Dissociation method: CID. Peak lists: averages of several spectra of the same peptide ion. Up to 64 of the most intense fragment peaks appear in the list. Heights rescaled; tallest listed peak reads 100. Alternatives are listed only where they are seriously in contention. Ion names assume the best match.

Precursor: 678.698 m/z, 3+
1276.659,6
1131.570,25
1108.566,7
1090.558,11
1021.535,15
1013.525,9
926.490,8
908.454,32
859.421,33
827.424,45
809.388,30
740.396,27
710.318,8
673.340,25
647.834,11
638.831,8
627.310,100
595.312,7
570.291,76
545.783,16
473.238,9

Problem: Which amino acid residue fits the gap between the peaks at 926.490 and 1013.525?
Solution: That is a gap of 87.035, so it matches serine (S) (residue mass 87.032).

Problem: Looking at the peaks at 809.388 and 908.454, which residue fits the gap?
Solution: Peak-to-peak difference 99.066; matches valine (V), residue mass 99.068.

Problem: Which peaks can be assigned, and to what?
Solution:
y4 473.24
y5 +P 570.29
y6 +G 627.31
y7 +I 740.40
y8 +S 827.42
y9 +V 926.49
y10 +S 1013.53
b6 710.32
b7 +V 809.39
b8 +V 908.45
b9 +I 1021.54
b10 +S 1108.57
b12++ +VS 647.83
b10-H2O 1090.56
b10-H2O++ 545.78
b11-H2O++ 595.31
b12-H2O 1276.66
b12-H2O++ 638.83

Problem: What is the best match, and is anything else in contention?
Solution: VDMIHNVVISVSIGPPNSR
Probability correct: 0.99

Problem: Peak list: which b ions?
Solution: b6, b7, b8, b9, b10 and b12.

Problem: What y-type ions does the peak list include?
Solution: y4, y5, y6, y7, y8, y9 and y10.

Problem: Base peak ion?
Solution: The ion at m/z 627.310 is y6, corresponding to the last 6 residues (GPPNSR), charge 1+.